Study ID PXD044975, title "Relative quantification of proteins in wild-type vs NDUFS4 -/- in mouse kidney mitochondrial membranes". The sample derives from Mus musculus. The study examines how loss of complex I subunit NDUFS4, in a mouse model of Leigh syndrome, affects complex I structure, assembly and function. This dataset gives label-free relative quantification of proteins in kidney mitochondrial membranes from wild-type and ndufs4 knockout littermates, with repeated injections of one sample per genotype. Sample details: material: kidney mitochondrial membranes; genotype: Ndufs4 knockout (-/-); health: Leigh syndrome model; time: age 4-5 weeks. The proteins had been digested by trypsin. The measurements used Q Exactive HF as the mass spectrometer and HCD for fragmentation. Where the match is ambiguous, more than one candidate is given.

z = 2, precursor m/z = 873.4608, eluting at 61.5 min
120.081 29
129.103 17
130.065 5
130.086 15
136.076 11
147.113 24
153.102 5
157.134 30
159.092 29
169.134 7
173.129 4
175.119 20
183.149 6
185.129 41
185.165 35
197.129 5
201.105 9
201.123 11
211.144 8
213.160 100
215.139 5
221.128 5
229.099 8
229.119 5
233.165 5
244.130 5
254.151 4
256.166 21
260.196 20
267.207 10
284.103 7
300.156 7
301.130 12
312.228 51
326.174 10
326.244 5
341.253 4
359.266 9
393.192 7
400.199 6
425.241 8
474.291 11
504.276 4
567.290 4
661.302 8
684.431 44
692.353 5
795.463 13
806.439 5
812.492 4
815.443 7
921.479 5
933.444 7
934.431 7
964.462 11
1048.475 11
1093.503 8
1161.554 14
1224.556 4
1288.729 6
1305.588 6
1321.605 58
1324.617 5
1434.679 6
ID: VLVLPMEGSQWLSMR
Confidence: secure
Mods: none
Share of listed intensity explained: 39%
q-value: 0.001
Taxon: Mus musculus
Residues whose order the peaks leave open: V1-L2, G8-Q10, W11-L12, S13-M14
Fragment matches:
b2 213.160
y11 1321.605
b3 312.228
a2 185.165
imm(W) 159.092
y1 175.119
y8 964.462
y9 1093.503
y11 2+ 661.302
y3 393.192
y12 1434.679
y5 692.353
internal-LVL 326.244
y10 1224.556